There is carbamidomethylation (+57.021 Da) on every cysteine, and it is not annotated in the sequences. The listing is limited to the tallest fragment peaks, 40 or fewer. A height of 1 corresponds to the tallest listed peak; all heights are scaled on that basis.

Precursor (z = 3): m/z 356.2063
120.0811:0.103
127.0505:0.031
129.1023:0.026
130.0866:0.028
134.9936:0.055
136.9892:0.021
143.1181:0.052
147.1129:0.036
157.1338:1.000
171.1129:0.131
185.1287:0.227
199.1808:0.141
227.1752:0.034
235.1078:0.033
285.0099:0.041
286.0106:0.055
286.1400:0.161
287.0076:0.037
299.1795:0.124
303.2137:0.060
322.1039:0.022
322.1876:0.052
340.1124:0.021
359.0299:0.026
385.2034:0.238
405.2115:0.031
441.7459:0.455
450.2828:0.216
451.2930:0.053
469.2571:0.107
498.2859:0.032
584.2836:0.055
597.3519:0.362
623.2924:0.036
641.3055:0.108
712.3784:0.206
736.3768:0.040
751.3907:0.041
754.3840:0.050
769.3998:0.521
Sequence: ALLGDFFRK - very strong
Calculated monoisotopic mass: 1065.5971 Da; Precursor mass error: -0.0 ppm; Backbone bonds with an ion: 8 of 8; Taxon: Homo sapiens
Peaks accounted for:
120.0811:0.103 <imm F>
127.0505:0.031 <?>
129.1023:0.026 <y1-18>
130.0866:0.028 <y1-17>
134.9936:0.055 <?>
136.9892:0.021 <?>
143.1181:0.052 <LG-28 internal>
147.1129:0.036 <y1>
157.1338:1.000 <a2>
171.1129:0.131 <LG internal>
185.1287:0.227 <b2>
199.1808:0.141 <LL-28 internal>
227.1752:0.034 <LL internal>
235.1078:0.033 <?>
285.0099:0.041 <?>
286.0106:0.055 <?>
286.1400:0.161 <LGD internal>
287.0076:0.037 <?>
299.1795:0.124 <y4^2>
303.2137:0.060 <y2>
322.1039:0.022 <?>
322.1876:0.052 <?>
340.1124:0.021 <?>
359.0299:0.026 <?>
385.2034:0.238 <y6^2>
405.2115:0.031 <?>
441.7459:0.455 <y7^2>
450.2828:0.216 <y3>
451.2930:0.053 <?>
469.2571:0.107 <?>
498.2859:0.032 <y8^2>
584.2836:0.055 <?>
597.3519:0.362 <y4>
623.2924:0.036 <?>
641.3055:0.108 <?>
712.3784:0.206 <y5>
736.3768:0.040 <?>
751.3907:0.041 <y6-18>
754.3840:0.050 <?>
769.3998:0.521 <y6>

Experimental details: Sample origin: Homo sapiens. The fragments were produced by HCD.